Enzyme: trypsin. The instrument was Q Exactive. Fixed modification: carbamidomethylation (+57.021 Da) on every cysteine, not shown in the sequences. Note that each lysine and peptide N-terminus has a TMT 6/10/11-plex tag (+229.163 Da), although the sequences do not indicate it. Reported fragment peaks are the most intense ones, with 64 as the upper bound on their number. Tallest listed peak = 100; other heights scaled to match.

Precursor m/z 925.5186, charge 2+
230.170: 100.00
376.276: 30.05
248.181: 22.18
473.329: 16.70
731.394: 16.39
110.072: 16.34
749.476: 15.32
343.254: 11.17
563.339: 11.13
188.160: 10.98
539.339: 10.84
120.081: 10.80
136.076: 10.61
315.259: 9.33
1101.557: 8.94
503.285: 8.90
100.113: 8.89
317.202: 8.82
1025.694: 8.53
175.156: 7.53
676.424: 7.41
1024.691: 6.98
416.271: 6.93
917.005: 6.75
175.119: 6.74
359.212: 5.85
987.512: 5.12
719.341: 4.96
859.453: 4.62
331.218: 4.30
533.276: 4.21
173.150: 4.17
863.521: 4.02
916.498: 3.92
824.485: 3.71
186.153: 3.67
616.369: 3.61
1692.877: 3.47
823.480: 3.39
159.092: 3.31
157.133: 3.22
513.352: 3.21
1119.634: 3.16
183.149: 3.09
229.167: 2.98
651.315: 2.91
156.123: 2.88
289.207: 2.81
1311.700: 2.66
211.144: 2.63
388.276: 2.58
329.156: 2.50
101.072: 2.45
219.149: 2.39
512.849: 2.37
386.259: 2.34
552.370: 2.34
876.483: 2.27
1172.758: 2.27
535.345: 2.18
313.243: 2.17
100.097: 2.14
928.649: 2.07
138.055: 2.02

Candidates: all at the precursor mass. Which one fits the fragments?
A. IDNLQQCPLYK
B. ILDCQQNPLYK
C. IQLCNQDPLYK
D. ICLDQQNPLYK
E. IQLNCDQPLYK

D = ICLDQQNPLYK. b and y ions matched to peaks: 6 for A, 11 for B, 6 for C, 13 for D and 6 for E.

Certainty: firm, 99%
Fragment matches: 101.072 imm. Q; 136.076 imm. Y; 230.170 intact tag; 315.259 a1; 343.254 b1; 376.276 y1; 503.285 b2; 539.339 y2; 616.369 b3; 731.394 b4; 749.476 y4; 859.453 b5; 863.521 y5; 917.005 precursor-NH3++; 987.512 b6; 1101.557 b7; 1119.634 y7; 1311.700 b9